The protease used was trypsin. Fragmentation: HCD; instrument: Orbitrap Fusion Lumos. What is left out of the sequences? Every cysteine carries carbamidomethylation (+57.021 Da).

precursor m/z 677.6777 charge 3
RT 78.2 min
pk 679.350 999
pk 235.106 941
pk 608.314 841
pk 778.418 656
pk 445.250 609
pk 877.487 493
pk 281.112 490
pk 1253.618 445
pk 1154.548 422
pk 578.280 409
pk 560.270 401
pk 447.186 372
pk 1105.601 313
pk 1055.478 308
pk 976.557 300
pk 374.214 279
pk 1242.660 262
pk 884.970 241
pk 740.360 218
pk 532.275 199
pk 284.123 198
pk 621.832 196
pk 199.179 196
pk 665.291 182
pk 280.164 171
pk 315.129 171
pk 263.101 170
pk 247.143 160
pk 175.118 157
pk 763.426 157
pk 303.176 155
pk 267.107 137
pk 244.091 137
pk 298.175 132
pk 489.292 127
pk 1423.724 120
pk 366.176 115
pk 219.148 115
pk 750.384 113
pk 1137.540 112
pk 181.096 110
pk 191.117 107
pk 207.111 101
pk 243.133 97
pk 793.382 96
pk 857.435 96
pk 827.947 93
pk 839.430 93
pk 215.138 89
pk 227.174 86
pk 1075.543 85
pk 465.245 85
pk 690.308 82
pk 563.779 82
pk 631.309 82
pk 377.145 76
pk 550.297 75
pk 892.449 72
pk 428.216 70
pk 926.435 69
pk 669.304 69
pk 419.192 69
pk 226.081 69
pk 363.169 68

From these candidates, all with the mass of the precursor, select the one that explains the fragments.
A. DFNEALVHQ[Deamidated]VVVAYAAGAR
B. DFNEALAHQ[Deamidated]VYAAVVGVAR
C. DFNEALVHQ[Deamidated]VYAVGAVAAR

Option: A; peptide: DFNEALVHQ[Deamidated]VVVAYAAGAR. Looking at matched b and y ions, we get 23 for A, 7 for B and 15 for C.

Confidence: very strong
Identified fragments:
y1: 175.118
int NE-H2O: 226.081
a2: 235.106
int NE: 244.091
b2: 263.101
int HQ[Deamidated]: 267.107
y3: 303.176
int NEA: 315.129
int VHQ[Deamidated]: 366.176
y4: 374.214
b3: 377.145
int NEAL: 428.216
y5: 445.250
int VHQ[Deamidated]V: 465.245
y6: 608.314
y12(2+): 621.832
y7: 679.350
b6: 690.308
y15(2+): 763.426
y8: 778.418
y16(2+): 827.947
y9: 877.487
y17(2+): 884.970
b8: 926.435
y10: 976.557
b9: 1055.478
y11: 1105.601
b10: 1154.548
y12: 1242.660
b11: 1253.618
b13: 1423.724